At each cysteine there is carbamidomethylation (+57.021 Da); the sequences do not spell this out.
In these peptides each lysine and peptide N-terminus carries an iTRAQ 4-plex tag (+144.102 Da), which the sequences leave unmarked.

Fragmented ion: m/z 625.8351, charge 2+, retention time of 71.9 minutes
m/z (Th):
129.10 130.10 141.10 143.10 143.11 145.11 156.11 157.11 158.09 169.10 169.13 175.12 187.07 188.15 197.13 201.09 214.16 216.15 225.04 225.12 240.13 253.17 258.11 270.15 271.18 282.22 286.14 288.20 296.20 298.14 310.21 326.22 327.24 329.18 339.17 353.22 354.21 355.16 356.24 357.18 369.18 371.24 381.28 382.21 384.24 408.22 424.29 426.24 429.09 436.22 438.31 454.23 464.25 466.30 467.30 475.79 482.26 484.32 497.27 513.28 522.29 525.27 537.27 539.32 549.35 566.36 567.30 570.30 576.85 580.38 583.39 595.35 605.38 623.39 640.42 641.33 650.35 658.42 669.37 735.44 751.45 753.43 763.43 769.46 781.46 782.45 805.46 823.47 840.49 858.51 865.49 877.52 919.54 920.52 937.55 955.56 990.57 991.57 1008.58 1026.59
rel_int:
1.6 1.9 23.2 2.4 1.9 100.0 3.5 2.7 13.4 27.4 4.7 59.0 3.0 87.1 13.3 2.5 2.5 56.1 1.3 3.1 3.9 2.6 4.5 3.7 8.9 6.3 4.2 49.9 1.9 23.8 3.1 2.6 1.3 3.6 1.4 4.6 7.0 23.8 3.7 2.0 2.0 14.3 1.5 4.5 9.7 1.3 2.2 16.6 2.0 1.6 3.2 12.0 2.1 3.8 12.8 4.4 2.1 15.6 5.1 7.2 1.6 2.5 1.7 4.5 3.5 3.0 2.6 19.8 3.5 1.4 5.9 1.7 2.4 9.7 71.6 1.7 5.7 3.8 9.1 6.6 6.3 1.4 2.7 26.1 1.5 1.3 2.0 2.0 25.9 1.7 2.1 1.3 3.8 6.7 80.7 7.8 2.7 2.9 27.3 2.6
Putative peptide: APAEGVLT(ph)LR, high
Mods: phosphorylation on T8; Theoretical neutral mass: 1249.6553 Da; Explained intensity: 75%; Bond coverage: 8 of 9; Stretches of unproven order: P2-A3
Fragment ions:
  141.10 internal PA-CO
  145.11 cleaved tag
  157.11 y1-H2O
  158.09 y1-NH3
  169.10 internal PA
  175.12 y1
  187.07 internal EG
  188.15 a1
  201.09 internal AE
  216.15 b1
  258.11 internal AEG
  271.18 y2-NH3
  286.14 internal EGV
  288.20 y2
  298.14 internal PAE
  355.16 internal PAEG
  356.24 a3
  357.18 internal AEGV
  371.24 y3-H3PO4
  384.24 b3
  454.23 internal PAEGV
  484.32 y4-H3PO4
  513.28 b4
  570.30 b5
  576.85 parent-H3PO4++
  583.39 y5-H3PO4
  640.42 y6-H3PO4
  669.37 b6
  769.46 y7-H3PO4
  782.45 b7
  840.49 y8-H3PO4
  865.49 b8-H3PO4
  937.55 y9-H3PO4

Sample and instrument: Source species: Homo sapiens. Sample details: strain: HCT116; material: cells; extract: IMAC phosphopeptide enrichment; itraq mix: metastatic clone (116, 117) and non-metastatic parent clone (114, 115). Proteins were subjected to digestion with trypsin. For these measurements the instrument was LTQ Orbitrap Velos.